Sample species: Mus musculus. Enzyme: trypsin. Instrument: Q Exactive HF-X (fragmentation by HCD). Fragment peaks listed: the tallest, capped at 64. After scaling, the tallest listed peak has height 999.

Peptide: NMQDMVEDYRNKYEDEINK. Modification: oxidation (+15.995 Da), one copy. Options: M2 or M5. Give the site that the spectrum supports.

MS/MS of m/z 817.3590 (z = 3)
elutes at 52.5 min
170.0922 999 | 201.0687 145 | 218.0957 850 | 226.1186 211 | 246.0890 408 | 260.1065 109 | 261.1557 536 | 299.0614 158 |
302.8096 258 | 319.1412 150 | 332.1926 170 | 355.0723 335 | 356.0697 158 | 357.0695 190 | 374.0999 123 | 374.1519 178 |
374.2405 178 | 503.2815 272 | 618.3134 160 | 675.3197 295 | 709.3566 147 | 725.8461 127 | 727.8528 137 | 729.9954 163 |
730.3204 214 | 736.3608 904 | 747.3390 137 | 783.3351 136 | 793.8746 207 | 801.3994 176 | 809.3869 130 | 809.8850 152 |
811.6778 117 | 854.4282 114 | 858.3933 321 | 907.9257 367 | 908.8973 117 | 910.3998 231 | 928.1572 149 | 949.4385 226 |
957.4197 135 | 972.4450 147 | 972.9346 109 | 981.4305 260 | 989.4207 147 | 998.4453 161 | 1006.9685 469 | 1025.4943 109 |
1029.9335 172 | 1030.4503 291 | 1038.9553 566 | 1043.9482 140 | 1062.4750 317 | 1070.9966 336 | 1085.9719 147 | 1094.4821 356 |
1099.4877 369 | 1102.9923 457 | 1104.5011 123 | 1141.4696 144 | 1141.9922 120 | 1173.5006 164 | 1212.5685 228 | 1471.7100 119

The modification lies on M5, hence NMQDM(ox)VEDYRNKYEDEINK. With the modification on M5 there is a fit to b2 at 246.0890, y16(2+) at 1038.9553 and y17(2+) at 1102.9923; with it on M2 there is not.

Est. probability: 99%
Assignments:
y11(2+) 736.3608
a2 218.0957
y16(2+) 1038.9553
y2 261.1557
y17(2+) 1102.9923
b2 246.0890
y14(2+) 907.9257
y17-NH3(2+) 1094.4821
y13(2+) 858.3933
y16-NH3(2+) 1030.4503
y4 503.2815
y15(2+) 981.4305
y7 910.3998
y6-NH3 730.3204
y12(2+) 793.8746
y3 374.2405
b3 374.1519
y5 618.3134
y15-H2O(2+) 972.4450
y6 747.3390
y11-NH3(2+) 727.8528
y11 1471.7100
precursor-NH3(3+) 811.6778
y15-NH3(2+) 972.9346
int MQ 260.1065